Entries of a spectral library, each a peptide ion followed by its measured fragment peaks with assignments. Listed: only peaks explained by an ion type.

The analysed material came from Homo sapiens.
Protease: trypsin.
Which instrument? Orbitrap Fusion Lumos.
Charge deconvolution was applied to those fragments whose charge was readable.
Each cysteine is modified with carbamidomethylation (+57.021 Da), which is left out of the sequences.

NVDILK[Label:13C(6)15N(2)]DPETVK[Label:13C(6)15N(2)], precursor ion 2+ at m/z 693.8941
137.116	30	y1-H2O
155.127	67	y1
186.124	147	a2
199.181	38	int IL-CO
214.119	96	b2
227.175	15	int IL
229.118	12	int DI
312.119	12	b3-NH3
329.146	127	b3
355.243	19	y3
427.220	11	int PETV
442.230	58	b4
527.322	12	a5
529.822	12	y9²⁺
555.313	17	b5
563.330	18	y5-H2O
581.340	288	y5
636.875	36	y11²⁺
684.887	22	precursor-H2O²⁺
696.368	64	y6
806.453	186	b7
832.477	129	y7
945.561	159	y8
1032.548	18	b9
1058.646	49	y9
1115.586	19	b10-H2O
1133.595	17	b10
1173.671	272	y10
1232.664	25	b11
1386.781	999	precursor
Probability correct: 0.99

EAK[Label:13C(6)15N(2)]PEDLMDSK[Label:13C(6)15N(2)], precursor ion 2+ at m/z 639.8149
137.116	502	y1-H2O
155.127	31	y1
173.092	18	a2
201.087	16	b2
224.148	18	y2-H2O
242.159	197	y2
319.186	23	b3-H2O
337.196	15	b3
342.130	17	int PED
357.186	43	y3
455.213	24	int PEDL
471.720	20	y8²⁺
586.256	14	int PEDLM
601.311	68	y5
660.309	18	b6-H2O
678.319	29	b6
701.282	84	int PEDLMD
716.340	42	y6
773.395	21	b7-H2O
845.384	18	y7
924.425	47	y8-H2O
942.434	999	y8
1019.459	125	b9-H2O
1037.471	104	b9
1078.544	186	y9
1149.581	42	y10
1278.616	734	precursor
Probability correct: 0.99

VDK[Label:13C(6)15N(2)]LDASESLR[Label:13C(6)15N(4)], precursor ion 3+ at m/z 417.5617
173.129	201	int SL-CO
185.128	318	y1
187.108	84	a2
189.087	476	int SE-CO
199.072	76	int SE-H2O
201.124	216	int SL
215.103	77	b2
217.082	481	int SE
229.119	136	int LD
252.144	226	int DK[Label:13C(6)15N(2)]
298.212	138	y2
365.228	217	int DK[Label:13C(6)15N(2)]L
385.244	999	y3
480.255	153	int DK[Label:13C(6)15N(2)]LD
496.276	172	y4-H2O
514.287	808	y4
579.324	158	b5
583.308	98	y5-H2O
601.319	670	y5
622.366	68	a6
650.361	180	b6
654.346	67	y6-H2O
672.356	417	y6
769.372	173	y7-H2O
787.383	891	y7
882.456	166	y8-H2O
900.467	807	y8
1018.562	83	y9-H2O
1036.577	329	y9
1133.593	270	y10-H2O
1151.603	654	y10
Probability correct: 0.99

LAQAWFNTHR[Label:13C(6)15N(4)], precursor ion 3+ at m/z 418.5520
110.071	60	immonium H
120.081	380	immonium F
157.134	376	a2
159.092	260	immonium W
172.108	64	int AQ-CO
185.128	458	b2
200.103	247	int AQ
230.129	104	int AW-CO
258.124	128	int AW
271.140	130	int AQA
313.188	46	b3
322.187	103	y2
342.676	56	y5²⁺
423.234	211	y3
535.269	87	b9²⁺
537.278	506	y4
570.784	47	y9²⁺
667.318	64	y5-NH3
684.347	999	y5
853.400	236	y6-NH3
870.426	935	y6
941.464	661	y7
1051.504	669	b9-H2O
Probability correct: 0.99